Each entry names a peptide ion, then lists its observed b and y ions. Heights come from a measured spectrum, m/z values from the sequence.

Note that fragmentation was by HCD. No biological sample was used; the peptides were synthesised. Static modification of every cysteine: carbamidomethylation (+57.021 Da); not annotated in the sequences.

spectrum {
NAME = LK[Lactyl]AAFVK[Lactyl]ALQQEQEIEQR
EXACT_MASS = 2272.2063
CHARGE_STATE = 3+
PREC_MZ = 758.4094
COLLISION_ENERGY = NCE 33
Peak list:
175.119, 38 = y1
303.178, 63 = y2
314.207, 33 = b2
385.245, 38 = b3
432.220, 68 = y3
451.771, 56 = b7++
456.282, 22 = b4
487.289, 11 = b8++
545.304, 45 = y4
603.350, 32 = b5
674.347, 36 = y5
702.419, 75 = b6
736.411, 4 = b12++
802.405, 60 = y6
902.535, 27 = b7
931.448, 83 = y7
973.572, 33 = b8
1059.506, 100 = y8
1086.656, 8 = b9
1187.565, 67 = y9
1300.649, 32 = y10
1371.686, 29 = y11
1571.802, 4 = y12
}

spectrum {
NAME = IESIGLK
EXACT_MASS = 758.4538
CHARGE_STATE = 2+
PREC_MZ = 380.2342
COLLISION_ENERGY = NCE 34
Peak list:
147.113, 99 = y1
243.134, 21 = b2
260.197, 9 = y2
317.218, 96 = y3
330.166, 68 = b3
443.250, 26 = b4
517.334, 100 = y5
646.377, 70 = y6
}

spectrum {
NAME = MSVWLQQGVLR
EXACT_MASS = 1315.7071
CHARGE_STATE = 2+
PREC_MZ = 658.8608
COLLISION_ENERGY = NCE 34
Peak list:
175.119, 35 = y1
219.080, 20 = b2
288.203, 13 = y2
318.148, 9 = b3
387.271, 3 = y3
444.293, 19 = y4
500.290, 4 = y8++
504.228, 10 = b4
572.352, 37 = y5
617.312, 4 = b5
700.410, 75 = y6
813.494, 95 = y7
999.573, 100 = y8
1098.642, 13 = y9
1185.674, 15 = y10
}

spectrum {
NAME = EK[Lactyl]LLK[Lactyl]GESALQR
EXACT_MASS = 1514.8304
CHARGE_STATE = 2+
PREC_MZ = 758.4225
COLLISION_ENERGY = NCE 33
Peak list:
175.119, 78 = y1
303.178, 8 = y2
330.166, 33 = b2
416.262, 7 = y3
443.250, 32 = b3
480.759, 4 = y8++
487.299, 7 = y4
515.277, 3 = b8++
556.334, 4 = b4
574.331, 16 = y5
703.373, 8 = y6
760.395, 100 = y7
960.511, 67 = y8
1073.595, 47 = y9
1100.583, 11 = b9
1186.679, 40 = y10
}

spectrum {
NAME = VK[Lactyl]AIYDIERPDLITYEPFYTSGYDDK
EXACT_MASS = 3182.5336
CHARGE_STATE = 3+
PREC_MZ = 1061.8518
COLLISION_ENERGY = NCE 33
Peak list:
147.113, 44 = y1
262.140, 36 = y2
300.192, 75 = b2
371.229, 71 = b3
684.284, 32 = y6
785.331, 29 = y7
850.467, 100 = b14++
948.395, 18 = y8
1095.463, 19 = y9
1192.516, 75 = y10
1407.163, 23 = y23++
}

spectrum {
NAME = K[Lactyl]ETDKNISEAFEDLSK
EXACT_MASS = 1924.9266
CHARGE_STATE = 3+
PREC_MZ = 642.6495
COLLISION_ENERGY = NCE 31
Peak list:
147.113, 100 = y1
234.145, 19 = y2
330.166, 88 = b2
369.687, 4 = y6++
394.693, 23 = b6++
405.206, 3 = y7++
431.214, 3 = b3
451.235, 7 = b7++
462.256, 26 = y4
494.751, 27 = b8++
591.298, 36 = y5
668.325, 3 = b11++
738.367, 42 = y6
788.378, 39 = b6
798.891, 8 = y14++
809.404, 41 = y7
901.463, 12 = b7
938.447, 25 = y8
988.495, 10 = b8
1025.479, 35 = y9
1117.537, 4 = b9
1335.643, 1 = b11
}

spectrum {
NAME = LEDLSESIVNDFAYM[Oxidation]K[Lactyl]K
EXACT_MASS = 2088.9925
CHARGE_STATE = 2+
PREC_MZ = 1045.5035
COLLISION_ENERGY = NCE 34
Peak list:
147.113, 11 = y1
243.134, 31 = b2
347.229, 30 = y2
358.161, 100 = b3
471.245, 8 = b4
494.264, 37 = y3
558.277, 7 = b5
657.328, 26 = y4
687.320, 3 = b6
728.365, 20 = y5
774.352, 4 = b7
875.433, 14 = y6
990.460, 12 = y7
1104.503, 27 = y8
1203.571, 29 = y9
1316.656, 7 = y10
1403.688, 10 = y11
1532.730, 5 = y12
1619.762, 9 = y13
}

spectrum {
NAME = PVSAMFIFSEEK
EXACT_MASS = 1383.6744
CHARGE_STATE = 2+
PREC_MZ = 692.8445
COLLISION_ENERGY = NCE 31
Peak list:
147.113, 78 = y1
197.128, 100 = b2
276.155, 11 = y2
284.160, 30 = b3
486.238, 8 = b5
492.230, 23 = y4
633.307, 5 = b6
639.298, 22 = y5
752.383, 15 = y6
893.459, 7 = b8
899.451, 17 = y7
1030.491, 16 = y8
1101.529, 4 = y9
1188.561, 51 = y10
1287.629, 10 = y11
}

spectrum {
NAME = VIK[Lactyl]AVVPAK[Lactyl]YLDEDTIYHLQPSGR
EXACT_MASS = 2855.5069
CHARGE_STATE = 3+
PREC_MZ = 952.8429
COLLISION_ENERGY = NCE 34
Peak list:
175.119, 16 = y1
213.160, 11 = b2
232.140, 3 = y2
319.172, 3 = y3
413.276, 57 = b3
416.225, 100 = y4
484.313, 40 = b4
544.284, 32 = y5
583.381, 21 = b5
586.315, 3 = y10++
657.368, 28 = y6
682.450, 3 = b6
708.349, 4 = y12++
794.427, 45 = y7
822.405, 3 = y14++
903.936, 6 = y15++
957.490, 53 = y8
1003.995, 6 = y16++
1039.513, 4 = y17++
1070.574, 13 = y9
1088.039, 33 = y18++
1137.574, 6 = y19++
1171.622, 35 = y10
1286.649, 21 = y11
1415.691, 23 = y12
1530.718, 37 = y13
1643.802, 27 = y14
1806.866, 24 = y15
}

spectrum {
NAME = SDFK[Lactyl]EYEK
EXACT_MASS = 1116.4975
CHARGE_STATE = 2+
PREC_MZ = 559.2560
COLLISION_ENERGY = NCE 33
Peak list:
147.113, 100 = y1
203.066, 40 = b2
276.155, 21 = y2
350.135, 6 = b3
384.692, 7 = y5++
439.219, 44 = y3
458.227, 24 = y6++
550.251, 26 = b4
568.261, 52 = y4
768.377, 94 = y5
915.446, 94 = y6
1030.473, 16 = y7
}

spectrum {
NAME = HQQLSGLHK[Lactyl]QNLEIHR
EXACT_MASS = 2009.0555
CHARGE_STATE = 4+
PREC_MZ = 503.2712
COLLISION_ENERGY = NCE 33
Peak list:
156.593, 13 = y2++
175.119, 59 = y1
213.135, 14 = y3++
254.137, 6 = b4++
266.125, 39 = b2
297.653, 11 = b5++
312.178, 54 = y2
334.198, 8 = y5++
394.183, 47 = b3
416.227, 7 = y9+++
425.262, 99 = y3
451.236, 7 = b8++
486.260, 8 = b12+++
507.267, 17 = b4
551.294, 25 = b9++
554.305, 100 = y4
555.307, 32 = y8++
594.299, 4 = b5
615.323, 36 = b10++
623.836, 11 = y9++
651.321, 11 = b6
667.389, 17 = y5
672.344, 86 = b11++
708.889, 7 = y11++
728.886, 11 = b12++
752.405, 9 = y12++
764.405, 15 = b7
781.432, 9 = y6
793.408, 12 = b13++
901.464, 15 = b8
909.490, 8 = y7
918.479, 8 = b15++
1101.580, 4 = b9
1109.606, 9 = y8
}

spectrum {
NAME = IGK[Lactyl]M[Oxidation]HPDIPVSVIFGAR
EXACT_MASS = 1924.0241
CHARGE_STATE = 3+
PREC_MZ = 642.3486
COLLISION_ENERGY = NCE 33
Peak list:
171.113, 6 = b2
175.119, 14 = y1
282.169, 2 = y5++
303.178, 14 = y3
371.229, 5 = b3
434.205, 29 = b7++
450.246, 45 = y4
473.279, 7 = y9++
490.747, 16 = b8++
539.273, 9 = b9++
563.330, 50 = y5
632.324, 2 = b11++
655.323, 10 = b5
662.398, 20 = y6
704.391, 3 = y13++
749.430, 100 = y7
848.499, 25 = y8
867.403, 24 = b7
906.477, 13 = y16++
945.552, 43 = y9
980.487, 43 = b8
1058.636, 3 = y10
1176.608, 3 = b10
1263.640, 3 = b11
1270.715, 12 = y12
1362.709, 3 = b12
1407.774, 2 = y13
}